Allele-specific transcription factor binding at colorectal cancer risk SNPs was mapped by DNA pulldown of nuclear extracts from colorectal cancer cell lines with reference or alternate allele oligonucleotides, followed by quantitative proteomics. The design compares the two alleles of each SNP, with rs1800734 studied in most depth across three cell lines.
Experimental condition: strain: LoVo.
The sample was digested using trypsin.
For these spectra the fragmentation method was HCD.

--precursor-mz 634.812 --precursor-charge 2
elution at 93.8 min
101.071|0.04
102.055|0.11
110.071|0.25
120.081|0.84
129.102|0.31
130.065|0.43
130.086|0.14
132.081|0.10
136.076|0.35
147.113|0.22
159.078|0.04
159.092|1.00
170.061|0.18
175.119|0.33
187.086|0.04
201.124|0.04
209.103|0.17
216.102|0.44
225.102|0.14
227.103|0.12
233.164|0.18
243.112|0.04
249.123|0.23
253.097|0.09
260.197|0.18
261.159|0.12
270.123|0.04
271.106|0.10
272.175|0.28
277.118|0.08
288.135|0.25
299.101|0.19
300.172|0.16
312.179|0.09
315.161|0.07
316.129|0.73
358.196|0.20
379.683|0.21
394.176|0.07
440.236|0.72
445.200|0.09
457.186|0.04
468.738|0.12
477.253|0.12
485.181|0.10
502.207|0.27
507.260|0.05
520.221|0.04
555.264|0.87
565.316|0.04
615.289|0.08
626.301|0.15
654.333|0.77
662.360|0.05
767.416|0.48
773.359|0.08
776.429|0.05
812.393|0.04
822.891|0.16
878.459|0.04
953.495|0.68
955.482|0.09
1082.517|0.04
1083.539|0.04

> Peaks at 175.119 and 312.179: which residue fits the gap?
The gap amounts to 137.060; the matching residue is histidine (H) at residue mass 137.059.

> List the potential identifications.
WEWLVN(+0.98)QHR
Estimated confidence: high, 98%

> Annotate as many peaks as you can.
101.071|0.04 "imm. Q"
102.055|0.11 "imm. E"
110.071|0.25 "imm. H"
120.081|0.84 "?"
129.102|0.31 "?"
130.065|0.43 "?"
130.086|0.14 "?"
132.081|0.10 "?"
136.076|0.35 "?"
147.113|0.22 "?"
159.078|0.04 "?"
159.092|1.00 "imm. W"
170.061|0.18 "?"
175.119|0.33 "y1"
187.086|0.04 "?"
201.124|0.04 "?"
209.103|0.17 "?"
216.102|0.44 "?"
225.102|0.14 "?"
227.103|0.12 "?"
233.164|0.18 "?"
243.112|0.04 "?"
249.123|0.23 "?"
253.097|0.09 "?"
260.197|0.18 "?"
261.159|0.12 "?"
270.123|0.04 "?"
271.106|0.10 "?"
272.175|0.28 "int WL-28"
277.118|0.08 "?"
288.135|0.25 "a2"
299.101|0.19 "?"
300.172|0.16 "int WL"
312.179|0.09 "y2"
315.161|0.07 "?"
316.129|0.73 "b2"
358.196|0.20 "?"
379.683|0.21 "?"
394.176|0.07 "?"
440.236|0.72 "y3"
445.200|0.09 "?"
457.186|0.04 "?"
468.738|0.12 "y7-17^2"
477.253|0.12 "y7^2"
485.181|0.10 "?"
502.207|0.27 "b3"
507.260|0.05 "?"
520.221|0.04 "?"
555.264|0.87 "y4"
565.316|0.04 "?"
615.289|0.08 "b4"
626.301|0.15 "precursor-17^2"
654.333|0.77 "y5"
662.360|0.05 "?"
767.416|0.48 "y6"
773.359|0.08 "?"
776.429|0.05 "?"
812.393|0.04 "?"
822.891|0.16 "?"
878.459|0.04 "?"
953.495|0.68 "y7"
955.482|0.09 "?"
1082.517|0.04 "?"
1083.539|0.04 "?"

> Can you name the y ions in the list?
y1, y2, y3, y4, y5, y6 and y7.